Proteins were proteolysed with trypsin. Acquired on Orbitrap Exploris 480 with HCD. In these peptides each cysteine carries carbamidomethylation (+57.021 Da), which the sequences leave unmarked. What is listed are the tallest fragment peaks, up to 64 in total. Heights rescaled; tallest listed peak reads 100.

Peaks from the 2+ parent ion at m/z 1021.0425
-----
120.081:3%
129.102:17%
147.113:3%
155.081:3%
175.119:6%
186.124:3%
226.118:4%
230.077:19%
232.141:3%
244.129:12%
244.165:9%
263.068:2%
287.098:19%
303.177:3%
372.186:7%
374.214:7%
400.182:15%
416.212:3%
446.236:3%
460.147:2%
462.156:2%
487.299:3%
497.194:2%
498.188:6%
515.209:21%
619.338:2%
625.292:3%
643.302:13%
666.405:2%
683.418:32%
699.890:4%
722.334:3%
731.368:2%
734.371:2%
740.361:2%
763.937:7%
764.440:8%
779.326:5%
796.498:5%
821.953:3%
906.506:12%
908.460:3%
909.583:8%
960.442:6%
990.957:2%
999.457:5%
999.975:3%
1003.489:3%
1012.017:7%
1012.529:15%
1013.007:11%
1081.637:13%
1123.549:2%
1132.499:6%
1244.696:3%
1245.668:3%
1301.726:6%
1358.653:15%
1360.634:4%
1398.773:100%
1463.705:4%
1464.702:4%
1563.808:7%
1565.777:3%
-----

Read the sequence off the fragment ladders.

Precursor: m/z 1021.0425; charge: 2+; neutral mass: 2040.070 Da.

y series (read from the C-terminus; start 19.018, water plus a proton):
y1 175.119: +156.101 = R
y2 232.141: +57.022 = G
y3 303.177: +71.036 = A
y4 374.214: +71.037 = A
y5 487.299: +113.085 = L/I
y7 683.418: +196.119 = a gap (could be P + V, in either order)
y8 796.498: +113.080 = L/I
y9 909.583: +113.085 = L/I
y11 1081.637: +172.054 = a gap (could be D + G, in either order)
y12 1244.696: +163.059 = Y
y13 1301.726: +57.030 = G
y14 1398.773: +97.047 = P
The last y ion falls 642.30 short of MH+, which corresponds to unidentified residues

We read the b series from the N-terminus, starting from a proton (1.007):
b2 230.077: +229.070 = a gap (could be D + N, in either order)
b3 287.098: +57.021 = G
b4 400.182: +113.084 = L/I
b5 515.209: +115.027 = D
b6 643.302: +128.093 = K
b7 740.361: +97.059 = P
b9 960.442: +220.081 = a gap (could be G + Y, in either order)
b11 1132.499: +172.057 = a gap (could be D + G, in either order)
b13 1358.653: +226.154 = tentatively L/I + L/I

Reading, N- to C-terminus: {229.070}GLDKPGY{172.057}LL{196.119}LAAGR (unresolved stretches are given as masses). Any L could be I.

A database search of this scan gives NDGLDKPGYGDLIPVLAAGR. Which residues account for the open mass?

229.070: ND, 229.070 by calculation
172.057: GD, 172.048 by calculation
196.119: PV, 196.121 by calculation
Its calculated mass is 2040.064 Da, and the precursor gives 2040.070.

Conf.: high
Assignments: 175.119 y1, 232.141 y2, 303.177 y3, 374.214 y4, 487.299 y5, 683.418 y7, 796.498 y8, 909.583 y9, 1081.637 y11, 1244.696 y12, 1301.726 y13, 1398.773 y14, 699.890 y14++, 763.937 y15++, 906.506 y18++, 230.077 b2, 287.098 b3, 400.182 b4, 515.209 b5, 643.302 b6, 740.361 b7, 960.442 b9, 1132.499 b11, 1358.653 b13, 497.194 b5-H2O, 498.188 b5-NH3, 625.292 b6-H2O, 999.457 b10-H2O, 372.186 a4, 1012.529 prec-NH3++, 155.081 int. PG, 244.129 int. DK, 446.236 int. KPGY, 764.440 y15++ isotope